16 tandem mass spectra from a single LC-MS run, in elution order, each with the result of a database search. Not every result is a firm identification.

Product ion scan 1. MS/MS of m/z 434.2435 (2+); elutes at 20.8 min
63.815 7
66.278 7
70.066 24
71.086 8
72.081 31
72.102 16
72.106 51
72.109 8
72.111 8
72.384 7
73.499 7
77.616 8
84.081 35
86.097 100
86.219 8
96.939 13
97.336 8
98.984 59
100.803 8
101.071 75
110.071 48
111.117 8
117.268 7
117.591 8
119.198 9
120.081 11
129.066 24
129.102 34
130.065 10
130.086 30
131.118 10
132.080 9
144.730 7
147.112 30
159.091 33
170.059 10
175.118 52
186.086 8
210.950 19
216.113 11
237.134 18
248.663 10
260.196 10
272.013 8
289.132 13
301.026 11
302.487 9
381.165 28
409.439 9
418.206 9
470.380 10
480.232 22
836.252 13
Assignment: GAGWHVIK
Confidence in the match: 90%
Theoretical neutral mass: 866.4763 Da; Error: -4.4 ppm; Protein's organism: Nitrospira moscoviensis; Measured neutral mass: 866.472 Da; Residues whose order the peaks leave open: G1-A2, H5-V6
Peak annotations: 72.081 = immonium V, 84.081 = immonium K-NH3, 86.097 = immonium L/I, 101.071 = a2, 110.071 = immonium H, 129.066 = b2, 129.102 = y1-H2O, 130.086 = y1-NH3, 147.112 = y1, 159.091 = immonium W, 186.086 = b3, 248.663 = y4++, 260.196 = y2, 381.165 = GWH internal, 480.232 = GWHV internal

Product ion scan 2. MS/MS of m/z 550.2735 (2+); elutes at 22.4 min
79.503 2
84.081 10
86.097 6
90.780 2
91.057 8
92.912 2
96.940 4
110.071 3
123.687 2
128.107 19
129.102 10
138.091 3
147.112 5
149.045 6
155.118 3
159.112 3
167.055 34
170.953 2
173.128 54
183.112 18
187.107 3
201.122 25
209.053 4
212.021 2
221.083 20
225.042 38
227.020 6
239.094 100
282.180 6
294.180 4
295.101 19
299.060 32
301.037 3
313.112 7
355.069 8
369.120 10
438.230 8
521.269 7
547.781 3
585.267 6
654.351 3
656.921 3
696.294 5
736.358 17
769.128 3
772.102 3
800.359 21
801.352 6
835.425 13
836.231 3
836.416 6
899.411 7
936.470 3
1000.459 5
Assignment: VTVSQM[Oxidation]GSFK
Confidence in the match: 99%
Theoretical neutral mass: 1098.5379 Da; Error: -5.0 ppm; Protein's organism: Nitrospira moscoviensis; Measured neutral mass: 1098.532 Da; Residues whose order the peaks leave open: V1-T2, S4-Q5, G7-S8
Peak annotations: 84.081 = immonium K-NH3, 129.102 = y1-H2O, 147.112 = y1, 173.128 = a2, 183.112 = b2-H2O, 201.122 = b2, 282.180 = b3-H2O, 294.180 = y2, 438.230 = y4, 521.269 = y5-CH4SO, 585.267 = y5, 696.294 = y6-NH3, 736.358 = y7-CH4SO, 800.359 = y7, 835.425 = y8-CH4SO, 936.470 = y9-CH4SO

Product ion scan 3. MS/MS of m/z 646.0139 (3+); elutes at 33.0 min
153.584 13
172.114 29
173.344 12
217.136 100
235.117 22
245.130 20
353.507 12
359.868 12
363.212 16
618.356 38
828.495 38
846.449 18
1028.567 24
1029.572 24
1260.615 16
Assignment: MIATEPHKAEPITATVAR
Confidence in the match: 60%
Measured neutral mass: 1935.020 Da
Peak annotations: 217.136 = a2, 235.117 = PH internal, 245.130 = b2, 363.212 = PHK internal, 618.356 = y6, 828.495 = y8, 846.449 = y16++, 1028.567 = y10, 1029.572 = y10 iso1

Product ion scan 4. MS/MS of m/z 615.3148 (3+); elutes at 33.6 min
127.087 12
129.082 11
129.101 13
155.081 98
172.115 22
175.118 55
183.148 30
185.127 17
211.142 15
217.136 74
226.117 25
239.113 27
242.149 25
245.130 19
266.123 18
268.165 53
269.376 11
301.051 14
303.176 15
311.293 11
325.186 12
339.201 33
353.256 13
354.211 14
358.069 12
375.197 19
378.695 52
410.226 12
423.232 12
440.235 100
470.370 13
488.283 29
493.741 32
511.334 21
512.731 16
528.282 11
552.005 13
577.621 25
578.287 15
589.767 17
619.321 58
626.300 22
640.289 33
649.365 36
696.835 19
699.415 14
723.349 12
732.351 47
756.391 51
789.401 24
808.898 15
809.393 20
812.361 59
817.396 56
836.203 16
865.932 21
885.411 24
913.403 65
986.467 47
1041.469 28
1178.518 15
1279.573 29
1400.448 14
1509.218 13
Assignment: LPGLAITHQTGEADHQR
Confidence in the match: 99%
Theoretical neutral mass: 1842.9337 Da; Error: -6.0 ppm; Protein's organism: Nitrospira moscoviensis; Measured neutral mass: 1842.923 Da; Residues whose order the peaks leave open: G11-E12, A13-D14
Peak annotations: 127.087 = PG-CO internal, 155.081 = PG internal, 175.118 = y1, 183.148 = a2, 185.127 = LA internal, 211.142 = b2, 239.113 = TH internal, 242.149 = GLA internal, 266.123 = HQ internal, 268.165 = b3, 303.176 = y2, 339.201 = PGLA internal, 423.232 = AITH internal, 440.235 = y3, 512.731 = y9-NH3++, 577.621 = y16+++, 589.767 = y10++, 626.300 = y5, 640.289 = y11++, 696.835 = y12++, 723.349 = y13-H2O++, 732.351 = y13++, 808.898 = y15-NH3++, 809.393 = y15-NH3++ iso1, 812.361 = y7, 817.396 = y15++, 865.932 = y16++, 913.403 = y8, 1041.469 = y9, 1178.518 = y10, 1279.573 = y11

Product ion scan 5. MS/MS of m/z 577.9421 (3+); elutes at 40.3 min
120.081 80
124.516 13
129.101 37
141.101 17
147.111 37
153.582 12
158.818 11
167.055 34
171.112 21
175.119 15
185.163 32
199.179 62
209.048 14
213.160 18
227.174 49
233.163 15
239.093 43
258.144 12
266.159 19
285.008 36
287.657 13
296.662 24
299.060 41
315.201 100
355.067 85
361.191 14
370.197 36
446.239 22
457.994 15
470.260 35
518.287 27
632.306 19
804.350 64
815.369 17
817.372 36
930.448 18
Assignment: HKPSSMFLGDADMPAK
Confidence in the match: 90%
Theoretical neutral mass: 1730.8120 Da; Error: -4.3 ppm; Protein's organism: Nitrospira moscoviensis; Measured neutral mass: 1730.804 Da; Residues whose order the peaks leave open: H1-K2, P3-L8, G9-D10, A11-D12, P14-A15
Peak annotations: 120.081 = immonium F, 129.101 = y1-H2O, 147.111 = y1, 266.159 = b2, 315.201 = y3, 446.239 = y4, 632.306 = y6, 804.350 = y8

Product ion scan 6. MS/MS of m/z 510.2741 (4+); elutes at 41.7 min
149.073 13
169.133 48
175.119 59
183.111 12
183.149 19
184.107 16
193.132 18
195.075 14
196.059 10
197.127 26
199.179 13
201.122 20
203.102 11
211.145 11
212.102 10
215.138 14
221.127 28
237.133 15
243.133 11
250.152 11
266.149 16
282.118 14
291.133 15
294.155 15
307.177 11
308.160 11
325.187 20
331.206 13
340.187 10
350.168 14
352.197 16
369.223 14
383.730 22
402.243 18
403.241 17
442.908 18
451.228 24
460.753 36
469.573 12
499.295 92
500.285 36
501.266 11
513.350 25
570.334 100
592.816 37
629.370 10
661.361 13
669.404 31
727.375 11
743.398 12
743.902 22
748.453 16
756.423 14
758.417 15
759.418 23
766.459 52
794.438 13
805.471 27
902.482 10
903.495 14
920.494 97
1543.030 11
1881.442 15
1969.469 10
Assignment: NPLEVTSIHGSHPVAPAGVR
Confidence in the match: 99%
Theoretical neutral mass: 2037.0756 Da; Error: -4.1 ppm; Protein's organism: Nitrospira moscoviensis; Measured neutral mass: 2037.067 Da; Residues whose order the peaks leave open: N1-P2, E4-V5, T6-I8, H9-H12, G18-V19
Peak annotations: 175.119 = y1, 184.107 = a2, 195.075 = b2-NH3, 212.102 = b2, 250.152 = y5++, 282.118 = HGS internal, 307.177 = b3-H2O, 308.160 = b3-NH3, 325.187 = b3, 331.206 = y3, 340.187 = PLE internal, 383.730 = y8++, 402.243 = y4, 499.295 = y5, 570.334 = y6, 592.816 = y12++, 669.404 = y7, 743.398 = y15++, 766.459 = y8

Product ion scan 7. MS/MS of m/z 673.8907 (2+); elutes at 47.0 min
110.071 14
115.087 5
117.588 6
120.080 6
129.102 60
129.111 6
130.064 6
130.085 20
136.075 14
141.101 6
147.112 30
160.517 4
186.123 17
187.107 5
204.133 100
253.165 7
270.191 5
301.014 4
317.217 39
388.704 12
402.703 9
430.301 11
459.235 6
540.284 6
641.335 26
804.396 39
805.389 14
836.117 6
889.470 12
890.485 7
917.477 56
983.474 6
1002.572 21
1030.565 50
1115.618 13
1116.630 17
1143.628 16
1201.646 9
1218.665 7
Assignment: LRQQDYLLLGK
Confidence in the match: 99%
Theoretical neutral mass: 1345.7718 Da; Error: -3.7 ppm; Protein's organism: Nitrospira moscoviensis; Measured neutral mass: 1345.767 Da; Residues whose order the peaks leave open: L1-R2, Q3-D5
Peak annotations: 129.102 = y1-H2O, 130.085 = y1-NH3, 136.075 = immonium Y, 147.112 = y1, 186.123 = y2-H2O, 187.107 = y2-NH3, 204.133 = y2, 253.165 = b2-NH3, 270.191 = b2, 317.217 = y3, 402.703 = b6++, 430.301 = y4, 641.335 = b5, 804.396 = b6, 917.477 = b7, 1002.572 = a8, 1030.565 = b8

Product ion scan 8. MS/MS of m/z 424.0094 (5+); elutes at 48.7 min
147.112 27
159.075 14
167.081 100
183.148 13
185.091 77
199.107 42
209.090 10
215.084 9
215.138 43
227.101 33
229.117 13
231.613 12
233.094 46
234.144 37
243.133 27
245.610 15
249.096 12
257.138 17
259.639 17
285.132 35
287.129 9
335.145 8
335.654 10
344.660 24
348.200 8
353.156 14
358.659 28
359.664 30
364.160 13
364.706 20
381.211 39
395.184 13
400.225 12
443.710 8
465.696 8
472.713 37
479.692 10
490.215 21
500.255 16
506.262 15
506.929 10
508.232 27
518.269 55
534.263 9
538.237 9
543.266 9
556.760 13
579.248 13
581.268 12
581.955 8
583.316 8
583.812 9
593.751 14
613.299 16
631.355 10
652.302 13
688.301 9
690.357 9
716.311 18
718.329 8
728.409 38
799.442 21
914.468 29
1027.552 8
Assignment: IEMPEHGGTHIDAPIHFSK
Confidence in the match: 99%
Theoretical neutral mass: 2115.0208 Da; Error: -4.8 ppm; Protein's organism: Nitrospira moscoviensis; Measured neutral mass: 2115.011 Da; Residues whose order the peaks leave open: I1-E2, M3-E5, G7-H10
Peak annotations: 147.112 = y1, 215.138 = a2, 234.144 = y2, 243.133 = b2, 259.639 = y4++, 348.200 = PIH internal, 353.156 = HGGT internal, 364.160 = PEH internal, 364.706 = y6++, 381.211 = y3, 400.225 = y7++, 500.255 = y4-H2O, 506.262 = y14+++, 518.269 = y4, 579.248 = PEHGGT internal, 631.355 = y5, 690.357 = y13++, 728.409 = y6, 799.442 = y7, 914.468 = y8, 1027.552 = y9

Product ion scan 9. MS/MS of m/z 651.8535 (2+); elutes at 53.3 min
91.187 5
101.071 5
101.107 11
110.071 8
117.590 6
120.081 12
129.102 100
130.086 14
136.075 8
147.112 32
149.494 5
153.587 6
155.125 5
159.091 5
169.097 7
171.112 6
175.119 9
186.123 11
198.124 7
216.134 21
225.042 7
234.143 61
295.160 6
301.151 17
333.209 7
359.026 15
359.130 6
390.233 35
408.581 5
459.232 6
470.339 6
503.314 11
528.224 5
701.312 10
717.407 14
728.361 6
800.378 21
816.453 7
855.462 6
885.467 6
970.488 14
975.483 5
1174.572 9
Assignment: KGDWVDVIGVSK
Confidence in the match: 99%
Theoretical neutral mass: 1301.6980 Da; Error: -4.2 ppm; Protein's organism: Nitrospira moscoviensis; Measured neutral mass: 1301.692 Da; Residues whose order the peaks leave open: K1-G2, W4-V5
Peak annotations: 101.107 = a1, 129.102 = y1-H2O, 130.086 = y1-NH3, 147.112 = y1, 159.091 = immonium W, 169.097 = b2-NH3, 171.112 = IG internal, 186.123 = b2, 216.134 = y2-H2O, 234.143 = y2, 301.151 = b3, 333.209 = y3, 359.130 = GDW internal, 390.233 = y4, 503.314 = y5, 701.312 = b6, 717.407 = y7, 800.378 = b7, 970.488 = b9

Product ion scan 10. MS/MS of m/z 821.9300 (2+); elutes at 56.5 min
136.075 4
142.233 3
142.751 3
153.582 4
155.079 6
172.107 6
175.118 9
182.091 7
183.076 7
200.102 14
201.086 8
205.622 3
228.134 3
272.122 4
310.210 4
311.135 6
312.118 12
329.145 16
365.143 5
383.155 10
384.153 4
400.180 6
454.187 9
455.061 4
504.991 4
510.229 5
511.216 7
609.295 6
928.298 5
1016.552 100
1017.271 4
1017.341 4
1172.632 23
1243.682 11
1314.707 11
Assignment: QAEAAGVPLMTGQTLR
Confidence in the match: 90%
Theoretical neutral mass: 1641.8508 Da; Error: -3.3 ppm; Protein's organism: Nitrospira moscoviensis; Measured neutral mass: 1641.845 Da; Residues whose order the peaks leave open: Q1-A2, G6-V7, P8-L15
Peak annotations: 172.107 = a2, 175.118 = y1, 182.091 = b2-H2O, 183.076 = b2-NH3, 200.102 = b2, 201.086 = AE internal, 228.134 = AGV internal, 272.122 = AEA internal, 310.210 = VPL internal, 311.135 = b3-H2O, 312.118 = b3-NH3, 329.145 = b3, 383.155 = b4-NH3, 400.180 = b4, 454.187 = b5-NH3, 510.229 = b6-H2O, 511.216 = b6-NH3, 609.295 = b7-H2O, 1016.552 = y9, 1172.632 = y11, 1243.682 = y12, 1314.707 = y13

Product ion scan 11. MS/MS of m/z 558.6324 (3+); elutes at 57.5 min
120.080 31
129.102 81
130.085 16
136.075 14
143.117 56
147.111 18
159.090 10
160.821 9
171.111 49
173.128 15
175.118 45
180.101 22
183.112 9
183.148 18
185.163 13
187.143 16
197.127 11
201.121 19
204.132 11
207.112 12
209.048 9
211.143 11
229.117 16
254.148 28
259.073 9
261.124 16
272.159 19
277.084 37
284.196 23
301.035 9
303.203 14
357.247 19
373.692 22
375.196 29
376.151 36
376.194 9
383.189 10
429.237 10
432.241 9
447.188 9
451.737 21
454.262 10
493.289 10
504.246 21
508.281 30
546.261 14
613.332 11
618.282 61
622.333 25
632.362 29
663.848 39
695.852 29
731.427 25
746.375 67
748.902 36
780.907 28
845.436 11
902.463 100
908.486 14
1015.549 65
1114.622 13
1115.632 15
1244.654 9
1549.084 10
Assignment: LGLM[Oxidation]EVLGVKNEAER
Confidence in the match: 99%
Theoretical neutral mass: 1672.8818 Da; Error: -3.8 ppm; Protein's organism: Nitrospira moscoviensis; Measured neutral mass: 1672.875 Da; Residues whose order the peaks leave open: A13-E14
Peak annotations: 143.117 = a2, 171.111 = b2, 175.118 = y1, 201.121 = EV-CO internal, 229.117 = EV internal, 259.073 = M[Oxidation]E-H2O internal, 261.124 = LM[Oxidation] internal, 277.084 = M[Oxidation]E internal, 284.196 = b3, 373.692 = y6++, 375.196 = y3, 376.151 = M[Oxidation]EV internal, 447.188 = GLM[Oxidation]E internal, 451.737 = y8++, 504.246 = y4, 508.281 = y9++, 613.332 = y11-H2O++, 618.282 = y5, 622.333 = y11++, 663.848 = y12-CH4SO++, 695.852 = y12++, 746.375 = y6, 748.902 = y14-CH4SO++, 780.907 = y14++, 845.436 = y7, 902.463 = y8, 1015.549 = y9, 1114.622 = y10, 1115.632 = y10 iso1

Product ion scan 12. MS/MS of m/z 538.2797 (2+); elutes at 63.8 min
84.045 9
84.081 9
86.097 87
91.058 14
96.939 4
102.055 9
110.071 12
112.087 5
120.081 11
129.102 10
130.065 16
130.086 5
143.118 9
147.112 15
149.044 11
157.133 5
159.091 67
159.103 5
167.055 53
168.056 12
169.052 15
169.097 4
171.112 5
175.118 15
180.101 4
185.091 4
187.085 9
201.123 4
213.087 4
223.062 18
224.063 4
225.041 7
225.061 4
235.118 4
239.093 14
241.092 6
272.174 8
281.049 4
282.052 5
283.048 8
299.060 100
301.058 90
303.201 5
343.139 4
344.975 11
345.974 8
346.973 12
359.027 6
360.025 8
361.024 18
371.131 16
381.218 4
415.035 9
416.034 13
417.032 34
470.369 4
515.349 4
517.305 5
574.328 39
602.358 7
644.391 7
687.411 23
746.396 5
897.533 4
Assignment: DSWIGSLAAR
Confidence in the match: 90%
Theoretical neutral mass: 1074.5458 Da; Error: -0.9 ppm; Protein's organism: Nitrospira moscoviensis; Measured neutral mass: 1074.545 Da; Residues whose order the peaks leave open: D1-W3, S6-A9
Peak annotations: 86.097 = immonium L/I, 112.087 = immonium R-NH3, 159.091 = immonium W, 175.118 = y1, 371.131 = b3-H2O, 517.305 = y5, 574.328 = y6, 687.411 = y7

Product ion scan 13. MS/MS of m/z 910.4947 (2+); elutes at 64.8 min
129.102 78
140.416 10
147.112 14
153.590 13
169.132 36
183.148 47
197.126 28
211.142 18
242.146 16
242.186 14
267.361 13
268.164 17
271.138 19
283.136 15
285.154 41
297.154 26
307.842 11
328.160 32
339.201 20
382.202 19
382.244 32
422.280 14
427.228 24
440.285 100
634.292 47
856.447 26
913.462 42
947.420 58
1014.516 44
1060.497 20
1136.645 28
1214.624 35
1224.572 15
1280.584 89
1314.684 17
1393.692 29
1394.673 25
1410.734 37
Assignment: AGAPLPVSLTGPNQDALAK
Confidence in the match: 90%
Theoretical neutral mass: 1818.9840 Da; Error: -5.0 ppm; Protein's organism: Nitrospira moscoviensis; Measured neutral mass: 1818.975 Da; Residues whose order the peaks leave open: A1-P4, L5-V7, S8-L9, P12-A18
Peak annotations: 129.102 = y1-H2O, 147.112 = y1, 297.154 = b4, 856.447 = y8, 913.462 = y9, 1014.516 = y10, 1214.624 = y12

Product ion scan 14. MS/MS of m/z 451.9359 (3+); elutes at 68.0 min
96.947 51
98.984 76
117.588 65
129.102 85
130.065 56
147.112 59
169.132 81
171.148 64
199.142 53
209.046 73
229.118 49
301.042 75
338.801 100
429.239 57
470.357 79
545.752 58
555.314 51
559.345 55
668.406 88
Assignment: VVLDATPVLGLEK
Confidence in the match: 90%
Theoretical neutral mass: 1352.7915 Da; Error: -4.2 ppm; Protein's organism: Nitrospira moscoviensis; Measured neutral mass: 1352.786 Da; Residues whose order the peaks leave open: L3-V8, L9-E12
Peak annotations: 129.102 = y1-H2O, 147.112 = y1, 171.148 = a2, 199.142 = b2, 429.239 = y4-NH3, 559.345 = y5

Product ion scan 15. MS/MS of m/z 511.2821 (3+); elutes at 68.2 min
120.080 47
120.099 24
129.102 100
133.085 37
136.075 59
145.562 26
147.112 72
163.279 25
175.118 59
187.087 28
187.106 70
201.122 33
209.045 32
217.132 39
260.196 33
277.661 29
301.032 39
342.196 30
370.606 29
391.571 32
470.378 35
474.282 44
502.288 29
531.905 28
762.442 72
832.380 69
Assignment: KPFQSEDLLDVIK
Confidence in the match: 90%
Theoretical neutral mass: 1530.8294 Da; Error: -3.2 ppm; Protein's organism: Nitrospira moscoviensis; Measured neutral mass: 1530.824 Da; Residues whose order the peaks leave open: K1-D7, L8-V11
Peak annotations: 120.080 = immonium F, 129.102 = y1-H2O, 147.112 = y1, 260.196 = y2, 832.380 = b7

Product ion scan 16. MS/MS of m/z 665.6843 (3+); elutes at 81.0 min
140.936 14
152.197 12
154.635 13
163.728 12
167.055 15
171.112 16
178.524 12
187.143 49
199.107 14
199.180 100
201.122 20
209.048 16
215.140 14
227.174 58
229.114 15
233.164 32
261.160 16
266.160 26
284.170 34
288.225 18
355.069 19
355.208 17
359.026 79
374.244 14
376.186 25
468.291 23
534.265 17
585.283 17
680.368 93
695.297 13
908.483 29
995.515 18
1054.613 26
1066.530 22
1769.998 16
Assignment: ILFLDEPTASLDPDIAHK
Confidence in the match: 90%
Theoretical neutral mass: 1994.0361 Da; Error: -2.5 ppm; Protein's organism: Nitrospira moscoviensis; Measured neutral mass: 1994.031 Da; Residues whose order the peaks leave open: L4-A9, L11-D12, P13-D14, H17-K18
Peak annotations: 171.112 = PT-CO internal, 199.107 = PT internal, 199.180 = a2, 201.122 = SL internal, 227.174 = b2, 233.164 = LF-CO internal, 261.160 = LF internal, 266.160 = y2-H2O, 284.170 = y2, 355.208 = y3, 374.244 = b3, 376.186 = FLD internal, 468.291 = y4, 534.265 = PDIAH internal, 585.283 = PTASLD internal, 680.368 = y6, 908.483 = y8, 995.515 = y9

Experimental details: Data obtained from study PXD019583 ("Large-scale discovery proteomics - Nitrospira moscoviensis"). This one is from Nitrospira moscoviensis. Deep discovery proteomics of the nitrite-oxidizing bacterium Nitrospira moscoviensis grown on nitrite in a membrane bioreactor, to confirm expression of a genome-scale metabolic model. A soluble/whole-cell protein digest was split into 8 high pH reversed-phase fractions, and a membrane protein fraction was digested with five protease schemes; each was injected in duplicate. The protein sample was treated with trypsin for digestion. These spectra were measured on Q Exactive.